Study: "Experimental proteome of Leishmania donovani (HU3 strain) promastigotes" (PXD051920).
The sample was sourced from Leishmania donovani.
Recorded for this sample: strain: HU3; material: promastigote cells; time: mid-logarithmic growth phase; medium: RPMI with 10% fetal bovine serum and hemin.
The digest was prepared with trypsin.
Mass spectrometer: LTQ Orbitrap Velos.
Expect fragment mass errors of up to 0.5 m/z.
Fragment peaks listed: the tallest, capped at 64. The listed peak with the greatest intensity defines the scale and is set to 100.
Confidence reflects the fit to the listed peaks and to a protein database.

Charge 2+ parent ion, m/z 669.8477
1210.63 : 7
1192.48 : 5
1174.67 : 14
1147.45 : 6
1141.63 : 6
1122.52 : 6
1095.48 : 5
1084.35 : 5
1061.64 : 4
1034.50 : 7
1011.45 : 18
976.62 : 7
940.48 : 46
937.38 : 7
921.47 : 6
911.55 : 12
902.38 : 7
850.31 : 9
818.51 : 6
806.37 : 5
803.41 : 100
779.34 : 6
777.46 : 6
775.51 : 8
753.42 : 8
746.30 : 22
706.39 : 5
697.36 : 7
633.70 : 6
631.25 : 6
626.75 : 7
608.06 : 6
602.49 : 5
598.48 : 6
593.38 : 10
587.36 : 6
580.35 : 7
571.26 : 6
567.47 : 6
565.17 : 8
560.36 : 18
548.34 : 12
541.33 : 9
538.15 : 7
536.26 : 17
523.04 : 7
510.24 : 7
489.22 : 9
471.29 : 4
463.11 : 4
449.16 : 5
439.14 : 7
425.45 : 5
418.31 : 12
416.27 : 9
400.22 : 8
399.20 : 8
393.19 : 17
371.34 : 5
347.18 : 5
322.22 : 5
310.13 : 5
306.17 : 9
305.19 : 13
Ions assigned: 305.19 y3+, 310.13 b3-H2O+, 393.19 y8-H2O++, 399.20 b4+, 418.31 y4+, 489.22 y5+, 536.26 b5+, 560.36 y6+, 593.38 b6+, 746.30 y7+, 779.34 b7+, 803.41 y8+, 850.31 b8+, 921.47 b9+, 940.48 y9+, 1011.45 y10+, 1034.50 b10+, 1122.52 y11-H2O+, 1174.67 b12-H2O+, 1192.48 b12+
Possible peptides: {"PTEAHGWAALSAK": "99%"}
Elemental formula: C60H91N17O18; Calculated mass: 1337.6728 Da; Matched intensity: 55%; Cleavages seen: 9 of 12; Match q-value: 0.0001; Source protein: Alcohol dehydrogenase GroES-like domain family protein (CGC20_18380, A0A3Q8IEG7); Neutral mass: 1337.681 Da; Residues whose order the peaks leave open: P1-E3, S11-A12